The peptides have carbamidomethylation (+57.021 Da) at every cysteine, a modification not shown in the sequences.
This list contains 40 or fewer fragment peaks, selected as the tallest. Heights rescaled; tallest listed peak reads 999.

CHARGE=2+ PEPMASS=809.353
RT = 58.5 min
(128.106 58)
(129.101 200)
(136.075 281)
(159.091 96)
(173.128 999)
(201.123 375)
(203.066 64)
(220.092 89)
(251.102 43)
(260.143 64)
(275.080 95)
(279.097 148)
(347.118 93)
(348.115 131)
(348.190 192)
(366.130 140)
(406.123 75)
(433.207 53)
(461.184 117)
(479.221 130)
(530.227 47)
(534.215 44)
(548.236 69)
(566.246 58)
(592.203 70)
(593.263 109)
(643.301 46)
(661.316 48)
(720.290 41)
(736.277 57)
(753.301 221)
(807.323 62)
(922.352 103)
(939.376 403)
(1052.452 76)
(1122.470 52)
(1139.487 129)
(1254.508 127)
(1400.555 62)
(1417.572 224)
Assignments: y2 +SN (220.092) | y3 +K (348.190) | y5 +NM (593.263) | y6 +C (753.301) | y7 +W (939.376) | y8 +I (1052.452) | y10 +DS (1254.508) | y11 +Y (1417.572) | b2 +TV (201.123) | b4 +YD (479.221) | b5 +S (566.246) | b9 (1139.487) | y2-NH3 (203.066) | y6-NH3 (736.277) | y7-NH3 (922.352) | y7-H2O^2 (461.184) | y11-NH3 (1400.555) | b5-H2O (548.236) | b6-H2O (661.316) | b9-NH3 (1122.470) | a2 (173.128) | internal YD-CO (251.102) | internal MK (260.143) | internal CN (275.080) | internal YD (279.097) | internal WC (347.118) | internal YDS-H2O (348.115) | internal YDS (366.130) | internal CNM (406.123) | internal CNMK (534.215) | internal WCNM (592.203) | immonium Y (136.075) | immonium W (159.091)
Hits:
* TVYDSIWCNMKSN - 0.99
Bonds covered: 10 of 12
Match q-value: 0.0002
From protein: Mammaglobin-B (SCGB2A1, O75556)
Position in protein: 83-95
Precursor neutral mass: 1616.691 Da
Residues whose order the peaks leave open: T1-V2, S12-N13

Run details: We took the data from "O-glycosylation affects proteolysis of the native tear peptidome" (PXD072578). Sampled organism(s): Homo sapiens. The sample: material: tear fluid; extract: endogenous peptides (10 kDa filtrate). Undigested sample; no protease applied. MS/MS on Orbitrap Eclipse, fragmentation by HCD.